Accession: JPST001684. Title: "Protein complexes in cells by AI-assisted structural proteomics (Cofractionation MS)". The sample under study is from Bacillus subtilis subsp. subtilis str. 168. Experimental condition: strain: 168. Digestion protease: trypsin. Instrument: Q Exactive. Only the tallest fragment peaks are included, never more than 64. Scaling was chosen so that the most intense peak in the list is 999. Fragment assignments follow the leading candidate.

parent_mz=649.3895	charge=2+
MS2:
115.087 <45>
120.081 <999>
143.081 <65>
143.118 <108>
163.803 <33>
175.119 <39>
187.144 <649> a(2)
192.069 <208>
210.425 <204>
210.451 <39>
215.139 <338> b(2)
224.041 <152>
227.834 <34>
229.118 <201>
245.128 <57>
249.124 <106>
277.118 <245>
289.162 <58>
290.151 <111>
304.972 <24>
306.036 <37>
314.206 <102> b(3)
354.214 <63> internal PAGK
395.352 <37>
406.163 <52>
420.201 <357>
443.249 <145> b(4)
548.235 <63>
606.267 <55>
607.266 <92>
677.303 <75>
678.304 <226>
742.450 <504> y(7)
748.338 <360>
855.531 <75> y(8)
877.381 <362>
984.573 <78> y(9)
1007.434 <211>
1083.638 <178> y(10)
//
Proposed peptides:
- TIVEIPAGKLEK	probable, 90%
Calculated mass: 1296.7653 Da | Matched intensity: 31% | Backbone bonds with an ion: 4 of 11 | Protein's organism: Bacillus subtilis | Measured neutral mass: 1296.764 Da | Residues whose order the peaks leave open: T1-I2, P6-K12